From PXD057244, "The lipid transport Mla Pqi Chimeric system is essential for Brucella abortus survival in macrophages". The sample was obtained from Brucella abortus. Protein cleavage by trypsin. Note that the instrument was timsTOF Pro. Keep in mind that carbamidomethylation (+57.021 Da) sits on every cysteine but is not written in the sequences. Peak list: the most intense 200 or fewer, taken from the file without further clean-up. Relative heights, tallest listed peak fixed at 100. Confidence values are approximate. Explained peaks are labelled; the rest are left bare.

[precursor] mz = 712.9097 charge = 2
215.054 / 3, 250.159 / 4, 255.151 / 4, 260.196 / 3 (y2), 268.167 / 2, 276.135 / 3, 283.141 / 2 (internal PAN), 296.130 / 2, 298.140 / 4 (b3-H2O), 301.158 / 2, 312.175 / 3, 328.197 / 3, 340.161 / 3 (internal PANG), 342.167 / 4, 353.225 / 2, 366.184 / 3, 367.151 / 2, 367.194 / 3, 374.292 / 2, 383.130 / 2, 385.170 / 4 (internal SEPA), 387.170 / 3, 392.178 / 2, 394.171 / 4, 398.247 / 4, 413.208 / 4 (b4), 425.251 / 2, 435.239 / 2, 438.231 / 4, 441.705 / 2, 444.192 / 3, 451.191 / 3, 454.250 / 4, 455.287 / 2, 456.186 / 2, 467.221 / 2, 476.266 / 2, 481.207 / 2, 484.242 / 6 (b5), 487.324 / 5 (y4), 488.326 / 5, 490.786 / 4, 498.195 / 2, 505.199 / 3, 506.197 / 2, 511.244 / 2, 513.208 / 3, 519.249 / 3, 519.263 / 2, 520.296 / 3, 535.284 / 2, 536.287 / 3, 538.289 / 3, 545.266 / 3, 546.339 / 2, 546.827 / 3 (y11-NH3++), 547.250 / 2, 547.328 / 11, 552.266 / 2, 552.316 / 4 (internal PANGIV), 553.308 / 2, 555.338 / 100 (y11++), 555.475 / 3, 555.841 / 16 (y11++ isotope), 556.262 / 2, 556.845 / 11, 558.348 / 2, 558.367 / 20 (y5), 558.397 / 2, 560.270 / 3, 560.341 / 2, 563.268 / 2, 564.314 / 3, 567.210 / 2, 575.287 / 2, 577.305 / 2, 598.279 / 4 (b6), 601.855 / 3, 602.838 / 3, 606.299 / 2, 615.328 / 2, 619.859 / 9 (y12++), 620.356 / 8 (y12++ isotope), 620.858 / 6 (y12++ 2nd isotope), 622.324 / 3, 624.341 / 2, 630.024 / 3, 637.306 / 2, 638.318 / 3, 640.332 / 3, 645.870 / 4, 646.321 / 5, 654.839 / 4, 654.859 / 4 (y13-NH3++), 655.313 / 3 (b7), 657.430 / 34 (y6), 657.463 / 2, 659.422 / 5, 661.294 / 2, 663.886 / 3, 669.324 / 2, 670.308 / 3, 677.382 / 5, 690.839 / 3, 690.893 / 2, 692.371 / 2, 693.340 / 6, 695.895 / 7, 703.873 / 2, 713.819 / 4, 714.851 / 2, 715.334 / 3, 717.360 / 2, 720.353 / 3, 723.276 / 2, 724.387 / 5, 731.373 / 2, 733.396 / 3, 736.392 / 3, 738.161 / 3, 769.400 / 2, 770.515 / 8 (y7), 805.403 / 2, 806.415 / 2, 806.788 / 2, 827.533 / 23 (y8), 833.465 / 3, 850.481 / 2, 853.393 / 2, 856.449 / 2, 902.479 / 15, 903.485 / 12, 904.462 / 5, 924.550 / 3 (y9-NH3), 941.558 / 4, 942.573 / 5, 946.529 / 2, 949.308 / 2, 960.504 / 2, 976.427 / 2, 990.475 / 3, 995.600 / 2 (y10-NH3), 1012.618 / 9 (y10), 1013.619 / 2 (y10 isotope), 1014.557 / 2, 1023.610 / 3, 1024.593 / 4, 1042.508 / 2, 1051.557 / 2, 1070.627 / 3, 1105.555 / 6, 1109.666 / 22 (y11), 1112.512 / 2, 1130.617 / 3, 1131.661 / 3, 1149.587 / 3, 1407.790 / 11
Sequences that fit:
* VSEPANGIVANLLK 0.99
Mods: none
Formula: C63H109N17O20
Calculated mass: 1423.8035 Da
Error: +1.0 ppm
Backbone bonds with an ion: 10 of 13
From protein: Translocation and assembly module TamB C-terminal domain-containing protein (BruAb1_0049, Q57FW7)
Species: Brucella abortus
Observed mass: 1423.805 Da
Order taken from the database: V1-S2, N11-L12, L13-K14